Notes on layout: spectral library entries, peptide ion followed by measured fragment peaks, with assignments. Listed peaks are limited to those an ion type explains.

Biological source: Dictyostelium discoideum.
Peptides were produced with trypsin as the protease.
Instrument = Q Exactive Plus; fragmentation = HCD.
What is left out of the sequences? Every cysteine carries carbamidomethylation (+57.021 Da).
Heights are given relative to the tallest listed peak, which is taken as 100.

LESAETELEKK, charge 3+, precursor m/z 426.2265
129.102|88 <y1-H2O>,
130.087|28 <y1-NH3>,
147.113|48 <y1>,
215.139|64 <a2>,
243.134|40 <b2>,
275.209|29 <y2>,
420.222|12 <precursor-H2O(3+)>,
517.337|14 <y4>,
517.771|100 <y9(2+)>,
573.290|20 <y10-H2O(2+)>,
582.294|43 <y10(2+)>,
747.426|24 <y6>,
876.468|13 <y7>
ID confidence: confident, 99%

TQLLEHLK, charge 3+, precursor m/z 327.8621
129.103|42 <y1-H2O>,
130.087|32 <y1-NH3>,
147.113|51 <y1>,
199.180|46 <LL-CO internal>,
212.104|22 <b2-H2O>,
223.156|31 <HL-CO internal>,
227.176|19 <LL internal>,
230.114|47 <b2>,
249.099|42 <EH-H2O internal>,
251.150|46 <HL internal>,
260.197|43 <y2>,
267.108|46 <EH internal>,
320.194|31 <y5(2+)>,
322.187|31 <precursor-NH3(3+)>,
362.184|17 <LEH-H2O internal>,
376.737|76 <y6(2+)>,
380.193|67 <LEH internal>,
397.256|53 <y3>,
431.761|47 <y7-H2O(2+)>,
432.254|100 <y7-NH3(2+)>,
493.279|19 <LLEH internal>,
508.289|27 <y4-H2O>,
526.298|80 <y4>,
639.382|79 <y5>
ID confidence: confident, 99%

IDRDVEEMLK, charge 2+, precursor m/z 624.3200
129.103|77 <y1-H2O>,
130.087|76 <y1-NH3>,
147.113|90 <y1>,
201.123|12 <a2>,
260.198|24 <y2>,
500.245|23 <b4>,
510.258|50 <y8(2+)>,
728.362|38 <b6>,
829.401|29 <a7>,
857.400|100 <b7>,
960.444|25 <a8>,
988.439|51 <b8>,
1073.530|24 <a9>,
1101.520|25 <b9>
ID confidence: confident, 99%

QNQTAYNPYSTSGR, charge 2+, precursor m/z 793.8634
136.075|8 <Y immonium>,
175.118|7 <y1>,
212.102|8 <NP internal>,
225.097|27 <b2-H2O>,
226.081|28 <b2-NH3>,
243.109|11 <b2>,
261.121|6 <PY internal>,
319.170|8 <y3>,
354.139|8 <b3-NH3>,
371.166|9 <b3>,
454.202|7 <b4-H2O>,
455.187|12 <b4-NH3>,
507.252|12 <y5>,
526.229|11 <b5-NH3>,
543.257|11 <b5>,
767.367|100 <y7>,
784.859|81 <precursor-H2O(2+)>,
802.348|9 <b7-H2O>,
881.412|62 <y8>,
1044.469|62 <y9>,
1115.514|43 <y10>,
1216.557|26 <y11>,
1344.615|10 <y12>
ID confidence: confident, 99%

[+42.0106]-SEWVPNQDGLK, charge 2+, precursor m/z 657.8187
129.103|10 <y1-H2O>,
130.050|4 <b1>,
130.086|5 <y1-NH3>,
143.118|3 <GL-CO internal>,
147.113|7 <y1>,
159.092|82 <W immonium>,
171.113|4 <GL internal>,
212.103|6 <PN internal>,
241.082|10 <b2-H2O>,
259.094|4 <b2>,
317.217|5 <y3>,
340.163|5 <PNQ internal>,
417.176|10 <a3>,
432.247|4 <y4>,
445.172|41 <b3>,
455.187|6 <PNQD internal>,
544.242|21 <b4>,
625.293|3 <PNQDGL internal>,
674.354|4 <y6>,
771.400|100 <y7>,
870.469|14 <y8>
ID confidence: confident, 99%

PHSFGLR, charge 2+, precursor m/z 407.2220
158.092|9 <y1-NH3>,
175.119|43 <y1>,
207.124|8 <a2>,
235.119|91 <b2>,
349.692|10 <y6-H2O(2+)>,
358.697|48 <y6(2+)>,
398.217|29 <precursor-H2O(2+)>,
492.291|12 <y4>,
579.325|100 <y5>,
716.387|23 <y6>
ID confidence: fairly confident, 85%